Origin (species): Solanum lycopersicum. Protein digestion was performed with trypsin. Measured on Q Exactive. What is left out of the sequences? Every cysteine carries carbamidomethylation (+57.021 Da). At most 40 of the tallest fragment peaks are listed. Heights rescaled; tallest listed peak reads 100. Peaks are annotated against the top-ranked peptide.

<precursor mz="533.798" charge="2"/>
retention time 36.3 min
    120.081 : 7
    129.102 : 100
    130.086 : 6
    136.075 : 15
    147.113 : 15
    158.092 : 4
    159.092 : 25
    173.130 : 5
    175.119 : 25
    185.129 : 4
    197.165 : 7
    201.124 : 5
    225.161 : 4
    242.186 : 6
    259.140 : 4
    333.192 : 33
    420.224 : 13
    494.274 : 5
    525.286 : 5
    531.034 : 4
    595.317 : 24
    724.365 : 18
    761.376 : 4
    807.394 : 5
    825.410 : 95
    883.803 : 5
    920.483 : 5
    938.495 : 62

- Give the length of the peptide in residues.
  The peptide has 9 residues.

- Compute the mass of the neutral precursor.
  It is 1065.581 Da, since (m/z − 1.00728) × 2 gives that value.

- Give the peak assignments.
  {"y1 +R": 175.119, "y4 +AFT": 494.274, "y5 +T": 595.317, "y6 +E": 724.365, "y7 +T": 825.410, "y8 +L": 938.495, "b2 +KL": 242.186, "y1-NH3": 158.092, "y2-NH3": 259.140, "y7-H2O": 807.394, "y8-H2O": 920.483, "b2-NH3": 225.161, "precursor-NH3^2": 525.286, "imm. F": 120.081}

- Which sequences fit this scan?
    KLTETAFTR, probability 99%